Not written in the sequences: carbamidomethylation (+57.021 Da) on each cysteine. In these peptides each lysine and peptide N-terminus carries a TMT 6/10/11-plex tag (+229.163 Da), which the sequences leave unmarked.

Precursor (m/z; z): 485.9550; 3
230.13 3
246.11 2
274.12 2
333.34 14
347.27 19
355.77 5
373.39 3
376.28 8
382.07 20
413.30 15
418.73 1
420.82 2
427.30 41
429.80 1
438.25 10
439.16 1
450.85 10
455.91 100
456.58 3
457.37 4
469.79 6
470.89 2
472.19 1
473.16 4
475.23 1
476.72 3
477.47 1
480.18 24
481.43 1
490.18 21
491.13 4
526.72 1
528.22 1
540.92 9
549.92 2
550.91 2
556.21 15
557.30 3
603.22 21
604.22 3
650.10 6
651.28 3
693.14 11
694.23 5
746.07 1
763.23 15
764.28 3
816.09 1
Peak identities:
376.28  y1
490.18  y2
603.22  y3
763.23  y4
382.07  y4^2
450.85  y5^2
556.21  b3
693.14  b4
347.27  b4^2
427.30  b5^2
540.92  b7^2
473.16  y2-NH3
480.18  p-H2O^3
491.13  y2 M+1
557.30  b3 M+1
604.22  y3 M+1
694.23  b4 M+1
764.28  y4 M+1
Best match: VQVHCLNK, near certain, 99%
PTMs: only the fixed ones; Formula: C58[13C]8H112N16[15N]2O16S; Precursor error: -0.1 ppm; Matched intensity: 54%; Backbone bonds with an ion: 5 of 7; From protein: Sortilin-related receptor (Sorl1, O88307); Protein positions: 1627-1634; Species: Mus musculus; Order not shown by the fragments: V1-V3

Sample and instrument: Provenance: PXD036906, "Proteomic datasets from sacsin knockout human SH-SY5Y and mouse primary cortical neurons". The sample comes from Mus musculus. The protease used was trypsin. Fragmented using CID. MS2 resolution: low (0.5 m/z tolerance).